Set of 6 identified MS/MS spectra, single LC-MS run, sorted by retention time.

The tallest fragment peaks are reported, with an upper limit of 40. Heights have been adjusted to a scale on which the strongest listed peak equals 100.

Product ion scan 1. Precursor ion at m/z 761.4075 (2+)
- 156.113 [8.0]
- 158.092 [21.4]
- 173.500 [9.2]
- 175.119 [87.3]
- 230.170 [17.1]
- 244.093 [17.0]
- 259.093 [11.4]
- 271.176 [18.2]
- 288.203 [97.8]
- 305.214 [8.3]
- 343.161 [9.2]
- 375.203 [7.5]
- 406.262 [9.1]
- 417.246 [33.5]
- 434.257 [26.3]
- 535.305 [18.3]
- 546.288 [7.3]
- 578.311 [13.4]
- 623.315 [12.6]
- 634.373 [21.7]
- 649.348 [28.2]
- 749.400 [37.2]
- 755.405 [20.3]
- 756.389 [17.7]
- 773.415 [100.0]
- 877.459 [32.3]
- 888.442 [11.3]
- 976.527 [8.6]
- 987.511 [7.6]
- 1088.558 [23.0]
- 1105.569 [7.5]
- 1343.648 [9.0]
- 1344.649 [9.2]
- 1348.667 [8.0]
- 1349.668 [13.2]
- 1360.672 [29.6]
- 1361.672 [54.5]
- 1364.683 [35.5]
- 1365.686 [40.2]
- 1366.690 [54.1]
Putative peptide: (+304.21)-ETVDQVEELR (0.99)
Intensity explained: 65%
Order not shown by the fragments: none
Peak assignments:
  773.415 y6
  288.203 y2
  175.119 y1
  749.400 b4
  417.246 y3
  877.459 b5
  434.257 b1
  1088.558 y9
  634.373 b3
  158.092 y1-NH3
  755.405 y6-H2O
  535.305 b2
  271.176 y2-NH3
  756.389 y6-NH3
  244.093 int(DQ)
  259.093 int(EE)
  888.442 y7
  343.161 int(VDQ)
  406.262 a1
  976.527 b6
  305.214 whole tag
  987.511 y8
  1105.569 b7
  546.288 y4

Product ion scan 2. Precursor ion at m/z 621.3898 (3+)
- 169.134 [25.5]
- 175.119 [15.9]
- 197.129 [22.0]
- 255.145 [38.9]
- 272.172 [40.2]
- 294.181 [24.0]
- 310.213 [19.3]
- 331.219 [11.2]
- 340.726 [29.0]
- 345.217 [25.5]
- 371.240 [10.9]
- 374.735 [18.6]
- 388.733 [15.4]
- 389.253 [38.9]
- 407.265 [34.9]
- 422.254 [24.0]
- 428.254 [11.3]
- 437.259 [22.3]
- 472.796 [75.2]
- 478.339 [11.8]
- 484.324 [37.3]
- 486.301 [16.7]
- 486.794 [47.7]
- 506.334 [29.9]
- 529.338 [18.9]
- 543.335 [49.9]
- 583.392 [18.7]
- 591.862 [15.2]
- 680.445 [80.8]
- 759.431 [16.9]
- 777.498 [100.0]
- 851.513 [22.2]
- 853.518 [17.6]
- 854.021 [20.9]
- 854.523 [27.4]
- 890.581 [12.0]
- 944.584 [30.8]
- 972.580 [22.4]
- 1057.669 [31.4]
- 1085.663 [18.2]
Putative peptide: (+304.21)-RVESPVLPPVLVPR (0.99)
Intensity explained: 77%
Order not shown by the fragments: R1-E3
Peak assignments:
  777.498 y7
  680.445 y6
  543.335 b7^2+
  486.794 b6^2+
  272.172 y2
  255.145 y2-NH3
  389.253 y7^2+
  484.324 y4
  407.265 int(PVLP)
  1057.669 a7
  944.584 a6
  506.334 int(PPVLV)
  340.726 y6^2+
  345.217 b3^2+
  169.134 int(PV-CO)
  294.181 int(PPV)
  972.580 b6
  437.259 b5^2+
  197.129 int(PV)
  310.213 int(PVL)
  583.392 y5
  1085.663 b7
  759.431 b4-NH3
  175.119 y1
  388.733 b4^2+
  591.862 b8^2+
  890.581 y8
  428.254 b5-H2O^2+
  371.240 y3

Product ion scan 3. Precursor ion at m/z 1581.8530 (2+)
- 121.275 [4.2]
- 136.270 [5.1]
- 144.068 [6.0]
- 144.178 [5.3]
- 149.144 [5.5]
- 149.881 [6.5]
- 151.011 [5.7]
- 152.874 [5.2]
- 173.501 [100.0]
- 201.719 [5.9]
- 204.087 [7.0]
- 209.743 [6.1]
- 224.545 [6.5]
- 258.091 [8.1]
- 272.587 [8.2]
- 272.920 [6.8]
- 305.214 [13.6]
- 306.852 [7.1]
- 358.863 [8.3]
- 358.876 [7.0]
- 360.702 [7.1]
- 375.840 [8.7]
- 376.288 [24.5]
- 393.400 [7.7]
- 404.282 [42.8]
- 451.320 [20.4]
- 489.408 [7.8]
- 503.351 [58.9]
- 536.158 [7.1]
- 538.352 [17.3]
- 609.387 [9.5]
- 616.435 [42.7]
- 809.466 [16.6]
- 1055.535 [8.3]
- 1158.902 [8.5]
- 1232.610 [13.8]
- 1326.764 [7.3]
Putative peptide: (+304.21)-VVLPC(+57.02)SVQEYQVGQLYSVAEASK(+304.21) (0.90)
Intensity explained: 47%
Order not shown by the fragments: P4-V18, A19-E20
Peak assignments:
  503.351 b2
  404.282 b1
  616.435 b3
  376.288 a1
  451.320 y1
  538.352 y2
  809.466 y5
  305.214 whole tag
  609.387 y3
  258.091 int(PC(+57.02))

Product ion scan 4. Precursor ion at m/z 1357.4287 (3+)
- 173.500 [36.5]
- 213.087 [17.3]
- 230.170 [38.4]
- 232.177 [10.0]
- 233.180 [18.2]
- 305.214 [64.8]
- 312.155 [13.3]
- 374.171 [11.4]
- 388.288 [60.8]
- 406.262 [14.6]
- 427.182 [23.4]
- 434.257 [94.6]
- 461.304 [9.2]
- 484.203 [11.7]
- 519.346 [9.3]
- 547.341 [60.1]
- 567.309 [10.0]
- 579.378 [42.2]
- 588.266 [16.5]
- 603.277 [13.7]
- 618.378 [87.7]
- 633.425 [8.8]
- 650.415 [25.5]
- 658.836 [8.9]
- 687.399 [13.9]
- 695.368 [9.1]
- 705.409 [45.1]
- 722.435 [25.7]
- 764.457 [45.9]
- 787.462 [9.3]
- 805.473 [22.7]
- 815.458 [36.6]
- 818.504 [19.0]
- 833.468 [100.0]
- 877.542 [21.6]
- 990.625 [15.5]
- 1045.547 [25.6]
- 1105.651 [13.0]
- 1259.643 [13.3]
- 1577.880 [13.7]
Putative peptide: (+304.21)-ELASQPDVDGFLVGGASLK(+304.21)PEFVDIINAK(+304.21)Q (0.90)
Intensity explained: 76%
Order not shown by the fragments: P6-D7, V8-D9, G10-K19, P20-V23, K29-Q30
Peak assignments:
  833.468 b5
  434.257 b1
  618.378 b3
  305.214 whole tag
  547.341 b2
  764.457 y4
  705.409 b4
  579.378 y2
  815.458 b5-H2O
  1045.547 b7
  650.415 y3
  427.182 int(PDVD)
  805.473 a5
  877.542 y5
  213.087 int(PD)
  588.266 int(PEFVD)
  990.625 y6
  406.262 a1
  687.399 b4-H2O
  1577.880 y11
  312.155 int(PDV)
  1259.643 b9
  1105.651 y7
  484.203 int(PDVDG)
  374.171 int(PEF)
  519.346 a2
  633.425 int(SLK(+304.21))

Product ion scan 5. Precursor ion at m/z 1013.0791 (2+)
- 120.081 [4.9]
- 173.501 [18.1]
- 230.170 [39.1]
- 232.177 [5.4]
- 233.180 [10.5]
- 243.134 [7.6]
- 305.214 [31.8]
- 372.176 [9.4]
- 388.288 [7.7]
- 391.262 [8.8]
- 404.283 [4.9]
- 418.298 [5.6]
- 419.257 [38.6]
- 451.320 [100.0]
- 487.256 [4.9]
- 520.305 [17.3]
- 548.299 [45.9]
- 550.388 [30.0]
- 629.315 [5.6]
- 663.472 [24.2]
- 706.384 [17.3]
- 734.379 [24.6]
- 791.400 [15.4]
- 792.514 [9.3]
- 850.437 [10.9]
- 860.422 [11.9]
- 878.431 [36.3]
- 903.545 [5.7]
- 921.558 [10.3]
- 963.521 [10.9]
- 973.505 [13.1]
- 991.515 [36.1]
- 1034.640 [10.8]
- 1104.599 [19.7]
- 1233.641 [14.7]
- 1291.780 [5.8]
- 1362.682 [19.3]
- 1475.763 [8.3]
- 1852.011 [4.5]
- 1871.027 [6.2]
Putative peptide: (+304.21)-NEWGSLLEELVK(+304.21) (0.99)
Intensity explained: 84%
Order not shown by the fragments: none
Peak assignments:
  451.320 y1
  548.299 b2
  419.257 b1
  878.431 b5
  991.515 b6
  305.214 whole tag
  550.388 y2
  734.379 b3
  663.472 y3
  1104.599 b7
  1362.682 b9
  520.305 a2
  706.384 a3
  791.400 b4
  1233.641 b8
  973.505 b6-H2O
  860.422 b5-H2O
  850.437 a5
  963.521 a6
  1034.640 y6
  921.558 y5
  372.176 int(LEE)
  792.514 y4
  391.262 a1
  1475.763 b10
  243.134 int(LE)
  1291.780 y9
  903.545 y5-H2O

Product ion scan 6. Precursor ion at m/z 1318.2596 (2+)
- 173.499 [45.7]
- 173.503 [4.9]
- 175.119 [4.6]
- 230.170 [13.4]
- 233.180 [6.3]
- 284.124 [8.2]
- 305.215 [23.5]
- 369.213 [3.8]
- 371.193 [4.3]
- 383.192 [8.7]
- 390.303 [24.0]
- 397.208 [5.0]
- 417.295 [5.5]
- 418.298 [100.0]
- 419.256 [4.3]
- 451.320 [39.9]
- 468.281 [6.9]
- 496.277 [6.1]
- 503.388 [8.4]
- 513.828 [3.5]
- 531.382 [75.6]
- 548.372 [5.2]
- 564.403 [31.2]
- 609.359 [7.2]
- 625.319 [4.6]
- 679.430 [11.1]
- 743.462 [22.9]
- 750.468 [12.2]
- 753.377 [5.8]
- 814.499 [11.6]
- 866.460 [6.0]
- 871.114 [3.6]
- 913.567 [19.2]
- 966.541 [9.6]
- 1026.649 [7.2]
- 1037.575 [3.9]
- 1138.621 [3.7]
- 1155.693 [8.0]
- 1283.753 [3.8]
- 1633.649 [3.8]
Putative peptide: (+304.21)-LLPDAVLEQLTTASEADIK(+304.21) (0.99)
Intensity explained: 78%
Order not shown by the fragments: P3-D4, L10-T11, S14-E15
Peak assignments:
  418.298 b1
  531.382 b2
  451.320 y1
  564.403 y2
  390.303 a1
  305.215 whole tag
  743.462 b4
  913.567 b6
  750.468 y4
  814.499 b5
  679.430 y3
  966.541 y6
  383.192 int(PDAV)
  503.388 a2
  284.124 int(PDA)
  1155.693 b8
  1026.649 b7
  496.277 int(PDAVL)
  397.208 int(LPDA)
  625.319 int(PDAVLE)
  371.193 int(LEQ)
  1037.575 y7
  1283.753 b9
  1138.621 y8

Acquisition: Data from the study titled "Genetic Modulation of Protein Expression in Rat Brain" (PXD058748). Organism of origin: Rattus norvegicus. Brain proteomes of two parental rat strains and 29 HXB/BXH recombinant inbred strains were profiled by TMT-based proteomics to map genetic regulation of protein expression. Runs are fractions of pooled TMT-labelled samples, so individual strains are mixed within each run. Sample details: material: whole brain. Proteolytic enzyme: trypsin. How were the spectra acquired? On Orbitrap Fusion, using HCD.